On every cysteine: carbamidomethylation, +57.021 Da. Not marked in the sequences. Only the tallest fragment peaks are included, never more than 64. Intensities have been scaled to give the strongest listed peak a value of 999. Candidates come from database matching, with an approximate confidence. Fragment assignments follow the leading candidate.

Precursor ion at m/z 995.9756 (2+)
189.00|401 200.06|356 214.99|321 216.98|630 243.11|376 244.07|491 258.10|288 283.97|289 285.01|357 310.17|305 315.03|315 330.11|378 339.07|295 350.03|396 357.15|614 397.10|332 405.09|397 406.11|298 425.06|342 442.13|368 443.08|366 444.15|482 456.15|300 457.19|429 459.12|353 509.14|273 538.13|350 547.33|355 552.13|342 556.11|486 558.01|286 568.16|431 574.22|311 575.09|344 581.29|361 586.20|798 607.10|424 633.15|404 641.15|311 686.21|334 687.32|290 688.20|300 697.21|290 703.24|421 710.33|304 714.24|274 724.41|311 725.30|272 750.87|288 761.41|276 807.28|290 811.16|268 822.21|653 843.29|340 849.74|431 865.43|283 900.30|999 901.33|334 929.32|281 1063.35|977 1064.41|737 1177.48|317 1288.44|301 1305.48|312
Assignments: 310.17 [y2 +YK], 457.19 [y3 +F], 586.20 [y4 +E], 714.24 [y5 +Q], 900.30 [y6 +W], 1063.35 [y7 +Y], 1305.48 [y9 +EI], 216.98 [b2 +SE], 330.11 [b3 +I], 459.12 [b4 +E], 686.21 [b6 +NI], 697.21 [y5-NH3], 556.11 [b5-NH3], 189.00 [a2], 901.33 [y6+i], 1064.41 [y7+i]
Possible sequences:
  SEIENIEIYWQEFYK, 0.99
PTMs: none | Elemental formula: C94H131N19O29 | Theoretical neutral mass: 1989.9360 Da | Intensity explained: 32% | Backbone bonds with an ion: 10 of 14 | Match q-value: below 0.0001 | From protein: 5-methyltetrahydropteroyltriglutamate--homocysteine methyltransferase (metE, Q117R7) | Neutral mass: 1989.937 Da | Residues the ladder does not order: S1-E2, N5-I6, E7-I8, Y14-K15

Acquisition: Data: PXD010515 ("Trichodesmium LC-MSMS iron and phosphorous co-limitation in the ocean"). The sample comes from Trichodesmium erythraeum IMS101. Recorded for this sample: strain: IMS101. Enzyme used for proteolysis: trypsin. Source instrument: Orbitrap Fusion. Low-resolution MS/MS; allow 0.5 m/z on fragment masses.